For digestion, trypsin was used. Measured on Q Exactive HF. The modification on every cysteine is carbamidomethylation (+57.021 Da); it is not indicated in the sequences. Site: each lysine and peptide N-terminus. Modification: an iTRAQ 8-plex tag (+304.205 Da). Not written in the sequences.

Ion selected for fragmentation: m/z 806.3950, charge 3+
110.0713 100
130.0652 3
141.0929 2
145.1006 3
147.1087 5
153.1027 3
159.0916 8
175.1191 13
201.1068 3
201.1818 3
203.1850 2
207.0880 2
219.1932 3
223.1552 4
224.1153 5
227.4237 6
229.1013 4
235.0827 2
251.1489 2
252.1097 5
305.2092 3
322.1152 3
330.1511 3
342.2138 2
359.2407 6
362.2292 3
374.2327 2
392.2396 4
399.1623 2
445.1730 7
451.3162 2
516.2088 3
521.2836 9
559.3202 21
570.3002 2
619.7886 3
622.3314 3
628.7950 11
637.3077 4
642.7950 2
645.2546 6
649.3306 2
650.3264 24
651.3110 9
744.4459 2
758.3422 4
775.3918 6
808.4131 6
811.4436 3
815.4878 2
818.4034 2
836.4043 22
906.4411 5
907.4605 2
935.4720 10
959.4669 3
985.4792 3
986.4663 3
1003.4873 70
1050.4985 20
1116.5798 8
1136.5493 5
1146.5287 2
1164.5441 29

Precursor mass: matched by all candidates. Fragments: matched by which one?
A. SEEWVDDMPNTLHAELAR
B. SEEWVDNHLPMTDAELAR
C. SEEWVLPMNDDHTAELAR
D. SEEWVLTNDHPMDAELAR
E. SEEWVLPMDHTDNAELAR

SEEWVDNHLPMTDAELAR, listed as B. The counts of b and y ions that match are 9 for A, 15 for B, 8 for C, 8 for D and 8 for E.

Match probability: 0.99
Interpreted peaks: 175.1191 y1 +R; 359.2407 y3 +LA; 559.3202 y5 +AE; 775.3918 y7 +TD; 906.4411 y8 +M; 1003.4873 y9 +P; 1116.5798 y10 +L; 392.2396 b1 +S; 521.2836 b2 +E; 650.3264 b3 +E; 836.4043 b4 +W; 935.4720 b5 +V; 1050.4985 b6 +D; 1164.5441 b7 +N; 651.3110 b8^2+ +H; 342.2138 y3-17; 985.4792 y9-18; 986.4663 y9-17; 818.4034 b4-18; 1146.5287 b7-18; 642.7950 b8-17^2+; 622.3314 a3; 808.4131 a4; 1136.5493 a7; 201.1068 int. PM-28; 223.1552 int. HL-28; 224.1153 int. NH-28; 229.1013 int. PM; 251.1489 int. HL; 252.1097 int. NH; 445.1730 int. EEW; 516.2088 int. PMTDA; 645.2546 int. PMTDAE; 110.0713 Imm-H; 159.0916 Imm-W; 305.2092 intact tag